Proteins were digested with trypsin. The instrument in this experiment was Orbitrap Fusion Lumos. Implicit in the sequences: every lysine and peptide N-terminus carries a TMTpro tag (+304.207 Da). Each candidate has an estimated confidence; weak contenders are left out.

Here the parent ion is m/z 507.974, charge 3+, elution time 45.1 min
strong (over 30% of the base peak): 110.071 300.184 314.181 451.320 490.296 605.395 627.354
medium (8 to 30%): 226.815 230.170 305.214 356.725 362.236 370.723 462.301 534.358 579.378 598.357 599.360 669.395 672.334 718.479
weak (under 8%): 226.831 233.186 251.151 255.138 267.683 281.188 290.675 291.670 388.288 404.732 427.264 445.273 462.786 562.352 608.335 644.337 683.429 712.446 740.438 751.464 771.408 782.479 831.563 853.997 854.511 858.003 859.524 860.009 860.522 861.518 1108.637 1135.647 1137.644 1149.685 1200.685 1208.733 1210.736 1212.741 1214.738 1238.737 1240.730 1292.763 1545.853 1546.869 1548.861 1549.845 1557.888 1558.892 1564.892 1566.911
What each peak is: 110.071 [Imm-H], 251.151 [HL internal], 305.214 [whole tag], 314.181 [b3²⁺], 362.236 [b1], 370.723 [b4²⁺], 427.264 [b5²⁺], 451.320 [y1], 462.301 [a2], 462.786 [b6²⁺], 490.296 [b2], 534.358 [y2-CH4SO], 598.357 [y2], 599.360 [a3], 605.395 [y3-CH4SO], 627.354 [b3], 669.395 [y3], 712.446 [a4], 718.479 [y4-CH4SO], 740.438 [b4], 782.479 [y4], 831.563 [y5-CH4SO]
Proposed peptide: GQHLLAM(ox)K
ID confidence: very strong, 99%
Alternatives: none found
PTMs: oxidation on M7
Matched intensity: 68%
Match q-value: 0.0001